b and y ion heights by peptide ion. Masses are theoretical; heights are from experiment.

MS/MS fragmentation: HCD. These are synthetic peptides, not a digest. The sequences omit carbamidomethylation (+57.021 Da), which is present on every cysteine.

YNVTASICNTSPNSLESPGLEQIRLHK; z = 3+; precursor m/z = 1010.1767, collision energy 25
278.114, 100 b2 / 377.182, 20 b3 / 478.230, 15 b4 / 549.267, 13 b5 / 749.383, 11 b7 /
909.497, 24 y16^2+ / 953.013, 14 y17^2+ / 1140.574, 97 y20^2+ / 1190.700, 17 y10 / 1197.116, 29 y21^2+ /
1240.632, 77 y22^2+ / 1276.150, 42 y23^2+ / 1277.732, 23 y11 / 1326.674, 68 y24^2+ / 1376.208, 21 y25^2+

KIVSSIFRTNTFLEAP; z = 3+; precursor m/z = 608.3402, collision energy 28
116.071, 100 y1 / 187.108, 29 y2 / 242.186, 25 b2 / 316.150, 3 y3 / 341.255, 5 b3 /
429.234, 10 y4 / 624.359, 20 b11^2+ / 754.435, 32 b13^2+ / 818.956, 47 b14^2+ / 854.475, 20 b15^2+ /
1394.779, 4 b12

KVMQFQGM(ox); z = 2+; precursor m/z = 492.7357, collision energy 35
166.053, 93 y1 / 223.075, 100 y2 / 228.171, 9 b2 / 244.138, 1 b4^2+ / 317.673, 1 b5^2+ /
351.133, 13 y3 / 359.211, 16 b3 / 381.702, 1 b6^2+ / 410.213, 3 b7^2+ / 487.270, 14 b4 /
498.202, 11 y4 / 626.260, 1 y5 / 634.338, 10 b5 / 757.301, 1 y6 / 762.397, 7 b6 /
819.418, 7 b7

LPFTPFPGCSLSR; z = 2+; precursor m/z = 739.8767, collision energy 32
175.119, 3 y1 / 211.144, 14 b2 / 262.151, 2 y2 / 358.213, 6 b3 / 388.690, 7 y7^2+ /
459.260, 12 b4 / 462.224, 3 y8^2+ / 510.750, 6 y9^2+ / 561.274, 6 y10^2+ / 622.298, 1 y5 /
679.319, 3 y6 / 683.335, 4 y12^2+ / 776.372, 35 y7 / 923.440, 8 y8 / 1020.493, 100 y9 /
1104.518, 1 b10 / 1121.541, 23 y10 / 1268.609, 19 y11 / 1365.662, 3 y12

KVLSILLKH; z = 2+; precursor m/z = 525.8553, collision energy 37
156.077, 100 y1 / 228.171, 4 b2 / 284.172, 11 y2 / 341.255, 3 b3 / 397.256, 5 y3 /
412.274, 1 y7^2+ / 428.287, 3 b4 / 510.340, 4 y4 / 541.371, 3 b5 / 623.424, 2 y5 /
654.455, 3 b6 / 710.456, 5 y6 / 767.539, 2 b7 / 823.540, 9 y7 / 895.634, 1 b8 /
922.608, 3 y8

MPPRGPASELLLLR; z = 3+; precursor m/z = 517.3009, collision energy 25
175.119, 1 y1 / 229.101, 6 b2 / 257.689, 1 y4^2+ / 270.142, 1 b5^2+ / 288.203, 3 y2 /
314.231, 1 y5^2+ / 318.668, 1 b6^2+ / 326.153, 1 b3 / 354.187, 1 b7^2+ / 378.753, 1 y6^2+ /
397.703, 1 b8^2+ / 401.287, 9 y3 / 422.269, 1 y7^2+ / 462.224, 6 b9^2+ / 482.254, 1 b4 /
506.314, 1 y9^2+ / 514.371, 14 y4 / 518.766, 7 b10^2+ / 539.276, 1 b5 / 575.308, 2 b11^2+ /
612.875, 1 y11^2+ / 627.455, 7 y5 / 631.850, 1 b12^2+ / 661.401, 90 y12^2+ / 688.392, 1 b13^2+ /
707.366, 2 b7 / 709.928, 100 y13^2+ / 756.498, 2 y6 / 794.398, 1 b8 / 843.530, 2 y7 /
914.567, 1 y8 / 923.440, 4 b9 / 1036.524, 1 b10 / 1068.641, 1 y10 / 1149.609, 1 b11

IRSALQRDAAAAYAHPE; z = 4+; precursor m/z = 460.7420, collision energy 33
148.060, 12 y1 / 245.113, 53 y2 / 270.192, 2 b2 / 308.640, 7 y5^2+ / 314.182, 3 b8^3+ /
337.861, 1 b9^3+ / 344.158, 3 y6^2+ / 357.224, 2 b3 / 382.172, 12 y3 / 413.256, 3 b7^2+ /
428.262, 4 b4 / 453.209, 30 y4 / 470.770, 51 b8^2+ / 506.288, 46 b9^2+ / 541.807, 100 b10^2+ /
577.325, 97 b11^2+ / 612.844, 40 b12^2+ / 616.273, 31 y5 / 687.310, 14 y6 / 694.376, 4 b13^2+ /
729.894, 1 b14^2+ / 758.347, 3 y7

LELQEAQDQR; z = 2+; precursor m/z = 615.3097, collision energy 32
175.119, 13 y1 / 243.134, 97 b2 / 303.178, 64 y2 / 309.154, 1 y5^2+ / 356.218, 12 b3 /
418.204, 15 y3 / 437.704, 4 y7^2+ / 484.277, 3 b4 / 494.246, 8 y8^2+ / 546.263, 18 y4 /
613.319, 1 b5 / 617.300, 60 y5 / 746.343, 100 y6 / 874.401, 64 y7 / 987.485, 70 y8 /
1116.528, 11 y9

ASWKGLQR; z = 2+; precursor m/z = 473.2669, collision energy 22
159.076, 11 b2 / 175.119, 15 y1 / 301.193, 9 y5^2+ / 303.178, 5 y2 / 345.156, 10 b3 /
394.232, 100 y6^2+ / 416.262, 7 y3 / 437.748, 56 y7^2+ / 530.272, 3 b5 / 601.378, 48 y5 /
643.356, 3 b6 / 771.415, 8 b7 / 787.457, 14 y6

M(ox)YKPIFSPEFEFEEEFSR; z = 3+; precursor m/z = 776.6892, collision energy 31
175.119, 22 y1 / 262.151, 15 y2 / 311.106, 10 b2 / 409.219, 24 y3 / 439.201, 6 b3 /
442.223, 7 b7^2+ / 472.211, 5 y7^2+ / 490.749, 18 b8^2+ / 538.262, 23 y4 / 555.270, 17 b9^2+ /
628.805, 11 b10^2+ / 649.338, 18 b5 / 667.305, 55 y5 / 693.326, 8 b11^2+ / 723.315, 28 y11^2+ /
796.347, 73 y6 / 883.438, 64 b7 / 943.416, 100 y7 / 945.433, 7 y15^2+ / 1072.458, 49 y8 /
1109.534, 32 b9 / 1219.527, 44 y9 / 1348.569, 13 y10 / 1385.645, 11 b11 / 1445.622, 11 y11

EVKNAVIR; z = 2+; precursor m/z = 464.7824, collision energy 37
175.119, 100 y1 / 288.203, 9 y2 / 458.309, 19 y4 / 572.352, 31 y5 / 700.446, 17 y6

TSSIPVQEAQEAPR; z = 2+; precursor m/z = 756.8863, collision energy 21
175.119, 1 y1 / 189.087, 3 b2 / 272.172, 8 y2 / 276.119, 13 b3 / 389.203, 22 b4 /
464.728, 1 y8^2+ / 472.251, 3 y4 / 486.256, 1 b5 / 562.788, 79 y10^2+ / 585.324, 2 b6 /
600.310, 3 y5 / 619.330, 7 y11^2+ / 662.846, 4 y12^2+ / 671.347, 5 y6 / 706.362, 1 y13^2+ /
713.383, 1 b7 / 800.390, 6 y7 / 842.425, 1 b8 / 913.463, 1 b9 / 928.448, 7 y8 /
1027.517, 3 y9 / 1041.521, 1 b10 / 1124.569, 100 y10 / 1170.564, 2 b11 / 1237.654, 1 y11 /
1241.601, 2 b12 / 1324.686, 1 y12